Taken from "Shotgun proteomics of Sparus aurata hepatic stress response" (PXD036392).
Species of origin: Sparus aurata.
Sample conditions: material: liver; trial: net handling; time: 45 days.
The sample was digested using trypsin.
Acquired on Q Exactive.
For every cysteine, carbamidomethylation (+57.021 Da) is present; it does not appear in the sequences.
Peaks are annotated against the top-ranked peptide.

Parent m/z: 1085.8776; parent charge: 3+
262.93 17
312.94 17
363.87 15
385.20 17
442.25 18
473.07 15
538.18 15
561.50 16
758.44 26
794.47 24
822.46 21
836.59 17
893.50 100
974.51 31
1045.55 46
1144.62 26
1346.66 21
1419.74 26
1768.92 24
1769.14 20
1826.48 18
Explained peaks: 758.44 = y7, 974.51 = y9, 1045.55 = y10, 1144.62 = y11, 1346.66 = y13, 385.20 = b3, 822.46 = b7, 893.50 = b8, 1419.74 = b14, 794.47 = a7
Rank 1: RPMPLNIAPSGDGLSTSTNSDVASEANLEALK (prob. 0.90)
Modifications: none
Elemental formula: C136H227N39O51S
Matched intensity: 64%
Bond coverage: 9 of 31
From protein: Dual specificity mitogen-activated protein kinase kinase 2 (map2k2b, A0A671X2R8)
Residues: 6-37
Organism: Sparus aurata
Precursor neutral mass: 3254.611 Da
Order not fixed by the main ion series: R1-M3, P4-I7, P9-L14, S15-N19, S20-D21, S24-E25, A26-K32